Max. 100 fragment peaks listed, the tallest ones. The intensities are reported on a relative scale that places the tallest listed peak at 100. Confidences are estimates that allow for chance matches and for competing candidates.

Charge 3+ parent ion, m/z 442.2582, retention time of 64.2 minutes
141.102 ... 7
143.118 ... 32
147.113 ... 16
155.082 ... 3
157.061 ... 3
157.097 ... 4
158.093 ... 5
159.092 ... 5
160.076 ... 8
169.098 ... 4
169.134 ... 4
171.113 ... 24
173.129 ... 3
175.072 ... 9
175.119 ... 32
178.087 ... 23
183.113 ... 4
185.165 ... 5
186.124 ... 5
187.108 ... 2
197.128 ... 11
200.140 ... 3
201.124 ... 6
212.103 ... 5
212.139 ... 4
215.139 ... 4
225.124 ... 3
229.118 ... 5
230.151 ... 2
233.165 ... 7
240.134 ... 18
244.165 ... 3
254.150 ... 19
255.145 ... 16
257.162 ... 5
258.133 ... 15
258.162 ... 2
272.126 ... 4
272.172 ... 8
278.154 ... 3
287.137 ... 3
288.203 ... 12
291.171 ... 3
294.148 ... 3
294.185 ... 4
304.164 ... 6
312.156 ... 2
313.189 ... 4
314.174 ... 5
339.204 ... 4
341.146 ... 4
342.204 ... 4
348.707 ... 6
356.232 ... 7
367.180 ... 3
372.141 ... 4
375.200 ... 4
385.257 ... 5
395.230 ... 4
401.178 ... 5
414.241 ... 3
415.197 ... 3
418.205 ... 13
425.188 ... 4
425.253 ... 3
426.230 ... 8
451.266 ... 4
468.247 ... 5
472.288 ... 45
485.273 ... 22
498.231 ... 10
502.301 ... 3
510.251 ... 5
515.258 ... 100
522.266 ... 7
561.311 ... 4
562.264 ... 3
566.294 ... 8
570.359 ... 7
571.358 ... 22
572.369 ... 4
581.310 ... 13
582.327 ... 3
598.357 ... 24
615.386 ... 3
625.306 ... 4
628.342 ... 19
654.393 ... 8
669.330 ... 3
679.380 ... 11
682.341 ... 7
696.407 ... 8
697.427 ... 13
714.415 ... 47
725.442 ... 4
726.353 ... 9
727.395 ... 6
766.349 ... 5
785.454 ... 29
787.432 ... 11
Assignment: AK[+57.0215]VEIVLPNER
Match probability: 40%
Runners-up: [+57.0215]-AKVEIVLPNER (confidence 35%)
Precursor neutral mass: 1323.753 Da
Fragment assignments (top candidate): 175.119 is y1 +R, 304.164 is y2 +E, 418.205 is y3 +N, 515.258 is y4 +P, 258.133 is y4++, 628.342 is y5 +L, 257.162 is b2 +AK[+57.0215], 356.232 is b3 +V, 485.273 is b4 +E, 598.357 is b5 +I, 697.427 is b6 +V, 158.093 is y1-NH3, 287.137 is y2-NH3, 401.178 is y3-NH3, 498.231 is y4-NH3, 240.134 is b2-NH3, 339.204 is b3-NH3, 468.247 is b4-NH3, 291.171 is b5-NH3++, 502.301 is b9-H2O++, 570.359 is a5, 341.146 is int PNE, 342.204 is int VEI

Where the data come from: The sample was prepared from Bombyx mori. The sample: material: whole animal; time: egg, freshly laid (white); stage: egg. The protease used was trypsin. How were the spectra acquired? On Orbitrap Exploris 480, using HCD.